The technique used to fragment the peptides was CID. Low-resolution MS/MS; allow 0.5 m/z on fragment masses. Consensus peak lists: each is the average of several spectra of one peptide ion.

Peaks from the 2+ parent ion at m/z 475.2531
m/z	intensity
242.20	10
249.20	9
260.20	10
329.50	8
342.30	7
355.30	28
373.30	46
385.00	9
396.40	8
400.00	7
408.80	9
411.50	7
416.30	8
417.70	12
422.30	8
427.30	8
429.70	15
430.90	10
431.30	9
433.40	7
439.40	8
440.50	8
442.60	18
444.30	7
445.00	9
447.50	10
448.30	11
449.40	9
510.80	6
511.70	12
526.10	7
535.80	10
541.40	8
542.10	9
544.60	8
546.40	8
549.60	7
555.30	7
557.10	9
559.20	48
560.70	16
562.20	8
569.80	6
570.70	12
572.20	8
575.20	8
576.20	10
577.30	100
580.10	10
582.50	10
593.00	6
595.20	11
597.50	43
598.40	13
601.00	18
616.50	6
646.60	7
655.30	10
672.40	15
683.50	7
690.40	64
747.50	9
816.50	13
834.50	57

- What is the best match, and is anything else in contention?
  FTQTVIGSP
Chance of being right: 0.99

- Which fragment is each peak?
  577.30 -> b(5)+; 690.40 -> b(6)+; 834.50 -> b(8)+; 373.30 -> y(4)+; 355.30 -> y(4)-H2O+; 672.40 -> b(6)-H2O+; 816.50 -> b(8)-H2O+; 242.20 -> y(3)-H2O+; 260.20 -> y(3)+; 747.50 -> b(7)+; 249.20 -> b(2)+; 683.50 -> y(7)-H2O+; 555.30 -> y(6)-H2O+